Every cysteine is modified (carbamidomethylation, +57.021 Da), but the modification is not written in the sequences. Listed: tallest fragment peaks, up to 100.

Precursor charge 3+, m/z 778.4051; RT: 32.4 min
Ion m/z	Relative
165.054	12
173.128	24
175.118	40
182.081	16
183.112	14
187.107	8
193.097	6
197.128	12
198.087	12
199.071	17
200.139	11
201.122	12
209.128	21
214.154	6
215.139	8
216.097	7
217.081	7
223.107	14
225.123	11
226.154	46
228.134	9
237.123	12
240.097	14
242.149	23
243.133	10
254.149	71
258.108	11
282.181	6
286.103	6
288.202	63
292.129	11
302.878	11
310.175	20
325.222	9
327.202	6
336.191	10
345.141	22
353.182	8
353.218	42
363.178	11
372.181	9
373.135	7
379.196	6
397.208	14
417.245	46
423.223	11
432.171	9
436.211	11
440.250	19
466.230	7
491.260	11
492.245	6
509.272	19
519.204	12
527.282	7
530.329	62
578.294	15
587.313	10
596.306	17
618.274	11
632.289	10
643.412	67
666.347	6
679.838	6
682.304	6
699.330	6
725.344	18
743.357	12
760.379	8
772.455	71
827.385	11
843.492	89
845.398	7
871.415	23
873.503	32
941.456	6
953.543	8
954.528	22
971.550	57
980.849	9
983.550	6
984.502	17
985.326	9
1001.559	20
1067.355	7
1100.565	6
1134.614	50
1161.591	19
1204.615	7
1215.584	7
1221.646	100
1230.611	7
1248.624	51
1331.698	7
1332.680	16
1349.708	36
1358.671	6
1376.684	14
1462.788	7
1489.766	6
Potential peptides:
1. (+26.02)-QVVSSSEQLQSYQAEIIELR, probable
Theoretical neutral mass: 2332.1911 Da
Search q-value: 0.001
Measured neutral mass: 2332.193 Da
Order taken from the database: Q1-V2, S6-E7
Explained peaks: 175.118 -> y1 | 288.202 -> y2 | 417.245 -> y3 | 209.128 -> y3++ | 530.329 -> y4 | 643.412 -> y5 | 772.455 -> y6 | 843.492 -> y7 | 971.550 -> y8 | 1134.614 -> y9 | 1221.646 -> y10 | 1349.708 -> y11 | 1462.788 -> y12 | 254.149 -> b2 | 353.218 -> b3 | 440.250 -> b4 | 527.282 -> b5 | 743.357 -> b7 | 871.415 -> b8 | 984.502 -> b9 | 953.543 -> y8-H2O | 954.528 -> y8-NH3 | 1204.615 -> y10-NH3 | 1331.698 -> y11-H2O | 1332.680 -> y11-NH3 | 666.347 -> y11-H2O++ | 237.123 -> b2-NH3 | 336.191 -> b3-NH3 | 423.223 -> b4-NH3 | 509.272 -> b5-H2O | 596.306 -> b6-H2O | 725.344 -> b7-H2O | 226.154 -> a2 | 325.222 -> a3 | 187.107 -> internal-VS | 198.087 -> internal-QS-H2O | 199.071 -> internal-SE-H2O | 214.154 -> internal-QL-CO | 215.139 -> internal-EI-CO | 216.097 -> internal-QS | 217.081 -> internal-SE | 225.123 -> internal-EI-H2O | 240.097 -> internal-EQ-H2O | 242.149 -> internal-QL | 243.133 -> internal-EI | 258.108 -> internal-EQ | 292.129 -> internal-YQ | 345.141 -> internal-SEQ | 432.171 -> internal-SSEQ | 492.245 -> internal-LQSY

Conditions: Sample organism: Mus musculus. Sample details: treatment: anti-MCCA antibody pull-down. Enzymatic digestion was performed using trypsin. MS2 spectra: HCD, acquired on Q Exactive.